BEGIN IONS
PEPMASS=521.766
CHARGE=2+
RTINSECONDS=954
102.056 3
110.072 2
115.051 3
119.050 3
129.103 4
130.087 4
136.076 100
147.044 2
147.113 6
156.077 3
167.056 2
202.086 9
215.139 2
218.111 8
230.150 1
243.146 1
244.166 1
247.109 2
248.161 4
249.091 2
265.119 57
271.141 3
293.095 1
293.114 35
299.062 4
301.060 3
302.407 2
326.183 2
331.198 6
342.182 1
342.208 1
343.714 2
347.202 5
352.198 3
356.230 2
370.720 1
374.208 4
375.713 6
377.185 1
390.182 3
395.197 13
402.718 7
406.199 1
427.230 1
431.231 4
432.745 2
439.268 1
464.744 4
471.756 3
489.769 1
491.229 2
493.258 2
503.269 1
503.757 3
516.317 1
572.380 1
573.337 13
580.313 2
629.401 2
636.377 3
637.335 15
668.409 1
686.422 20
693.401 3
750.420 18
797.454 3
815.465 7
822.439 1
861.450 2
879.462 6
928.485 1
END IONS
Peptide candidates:
1) YEIK(gg)M(ox)TK, probability 99%
Mods: a diglycine remnant of ubiquitin on K4 and oxidation on M5 | Molecular formula: C45H75N11O15S | Calculated monoisotopic mass: 1041.5165 Da | Cleavages seen: 6 of 6 | From protein: Metalloproteinase inhibitor 1 (TIMP1, P01033) | Location: 61-67 | Organism: Homo sapiens | Observed mass: 1041.517 Da | Order taken from the database: none
Assigned peaks: 147.113 = y1, 248.161 = y2, 395.197 = y3, 637.335 = y4, 750.420 = y5, 375.713 = y5^2, 879.462 = y6, 293.114 = b2, 406.199 = b3, 129.103 = y1-H2O, 130.087 = y1-NH3, 230.150 = y2-H2O, 331.198 = y3-CH4SO, 377.185 = y3-H2O, 573.337 = y4-CH4SO, 686.422 = y5-CH4SO, 343.714 = y5-CH4SO^2, 815.465 = y6-CH4SO, 861.450 = y6-H2O, 431.231 = y6-H2O^2, 265.119 = a2, 489.769 = precursor-CH4SO^2, 249.091 = int(M(ox)T), 356.230 = int(IK(gg)), 390.182 = int(K(gg)M(ox)), 491.229 = int(K(gg)M(ox)T), 503.269 = int(IK(gg)M(ox)), 102.056 = imm E, 136.076 = imm Y

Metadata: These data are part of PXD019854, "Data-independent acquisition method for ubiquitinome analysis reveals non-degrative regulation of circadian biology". The sample was sourced from Homo sapiens. Sample conditions: strain: U2OS; material: cells; treatment: MG132 (proteasome inhibitor); dose: 10 µM; time: 4 h; medium: DMEM with 10% fetal bovine serum; extract: diGly (K-ε-GG) antibody enrichment; fraction: pool P1. Peptides were produced with trypsin as the protease. The mass spectrometer used was Q Exactive, with HCD as the fragmentation method.